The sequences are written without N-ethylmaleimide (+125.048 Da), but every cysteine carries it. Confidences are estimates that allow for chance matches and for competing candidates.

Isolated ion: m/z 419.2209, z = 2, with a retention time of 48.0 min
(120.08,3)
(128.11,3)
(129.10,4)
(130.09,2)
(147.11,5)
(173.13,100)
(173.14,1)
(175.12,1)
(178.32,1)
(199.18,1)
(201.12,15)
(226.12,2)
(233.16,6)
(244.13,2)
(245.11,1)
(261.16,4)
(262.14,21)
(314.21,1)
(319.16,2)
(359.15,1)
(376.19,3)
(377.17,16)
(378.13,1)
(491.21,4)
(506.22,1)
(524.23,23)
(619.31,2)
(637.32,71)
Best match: SILFDDK
ID confidence: 99%
Modifications: none | Elemental formula: C38H60N8O13 | Theoretical neutral mass: 836.4280 Da | Intensity explained: 97% | Cleavages seen: 5 of 6 | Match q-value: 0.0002 | Precursor neutral mass: 836.427 Da | Cleavage: one end was not made by the enzyme | Stretches of unproven order: S1-I2
Peaks accounted for:
(120.08,3) immonium F
(128.11,3) none
(129.10,4) y1-18
(130.09,2) y1-17
(147.11,5) y1
(173.13,100) a2
(173.14,1) none
(175.12,1) none
(178.32,1) none
(199.18,1) none
(201.12,15) b2
(226.12,2) none
(233.16,6) int LF-28
(244.13,2) y2-18
(245.11,1) y2-17
(261.16,4) int LF
(262.14,21) y2
(314.21,1) b3
(319.16,2) y5^2+
(359.15,1) y3-18
(376.19,3) int LFD
(377.17,16) y3
(378.13,1) int FDD
(491.21,4) int LFDD
(506.22,1) y4-18
(524.23,23) y4
(619.31,2) y5-18
(637.32,71) y5

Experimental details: Species listed for the study: Yarrowia lipolytica and Rhodotorula toruloides. Cryomilled cells lysed in SDS, reduced, NEM-alkylated, methanol-chloroform precipitated, UPS2 spiked, LysC/trypsin digested, medium-pH reverse-phase fractionated into 24 fractions; label-free DDA on nLC-1200 with Orbitrap Fusion Lumos, 90-min gradient. Sample conditions: strain: IFO0880; material: cells; method: label-free data-dependent acquisition, Orbitrap Fusion Lumos. Digest: trypsin. The method of fragmentation was HCD.